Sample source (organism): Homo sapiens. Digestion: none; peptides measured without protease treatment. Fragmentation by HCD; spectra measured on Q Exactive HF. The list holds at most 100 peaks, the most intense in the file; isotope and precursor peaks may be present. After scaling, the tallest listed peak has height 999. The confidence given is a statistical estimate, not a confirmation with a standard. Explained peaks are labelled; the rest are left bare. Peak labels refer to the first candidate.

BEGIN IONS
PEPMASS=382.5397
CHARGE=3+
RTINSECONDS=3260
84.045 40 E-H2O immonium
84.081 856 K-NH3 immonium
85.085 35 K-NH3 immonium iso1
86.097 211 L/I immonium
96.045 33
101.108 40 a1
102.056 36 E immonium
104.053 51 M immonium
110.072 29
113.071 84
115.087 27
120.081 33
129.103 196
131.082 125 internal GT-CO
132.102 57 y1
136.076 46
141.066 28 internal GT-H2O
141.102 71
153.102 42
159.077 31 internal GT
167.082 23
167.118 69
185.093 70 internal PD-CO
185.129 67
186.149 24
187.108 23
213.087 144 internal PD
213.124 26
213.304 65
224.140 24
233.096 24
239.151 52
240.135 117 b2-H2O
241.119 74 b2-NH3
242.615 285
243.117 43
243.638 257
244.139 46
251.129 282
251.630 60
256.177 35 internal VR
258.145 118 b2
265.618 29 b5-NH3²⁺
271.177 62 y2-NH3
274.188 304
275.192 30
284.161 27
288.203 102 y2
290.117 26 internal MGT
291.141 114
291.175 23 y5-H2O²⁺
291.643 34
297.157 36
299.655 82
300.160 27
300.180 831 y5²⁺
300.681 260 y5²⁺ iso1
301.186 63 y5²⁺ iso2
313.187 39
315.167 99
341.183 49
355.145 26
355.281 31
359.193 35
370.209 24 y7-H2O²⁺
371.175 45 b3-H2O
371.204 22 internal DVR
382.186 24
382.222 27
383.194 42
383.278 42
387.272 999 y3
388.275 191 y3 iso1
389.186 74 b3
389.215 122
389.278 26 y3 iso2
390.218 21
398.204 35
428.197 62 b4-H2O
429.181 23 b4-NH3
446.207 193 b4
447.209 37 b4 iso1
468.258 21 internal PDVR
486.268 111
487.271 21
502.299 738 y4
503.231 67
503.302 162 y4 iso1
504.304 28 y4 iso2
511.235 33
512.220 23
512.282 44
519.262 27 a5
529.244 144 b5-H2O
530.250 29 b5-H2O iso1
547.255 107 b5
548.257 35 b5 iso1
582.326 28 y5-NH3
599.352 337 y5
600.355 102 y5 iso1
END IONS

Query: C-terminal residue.
Leucine or isoleucine, i.e. L/I.

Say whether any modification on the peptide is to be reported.
No modification to report.

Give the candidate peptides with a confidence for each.
KEMGTPDVRI
Match confidence: secure, 99%

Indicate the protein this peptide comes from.
Large ribosomal subunit protein eL31 (RPL31, P62899), residues 55 to 64.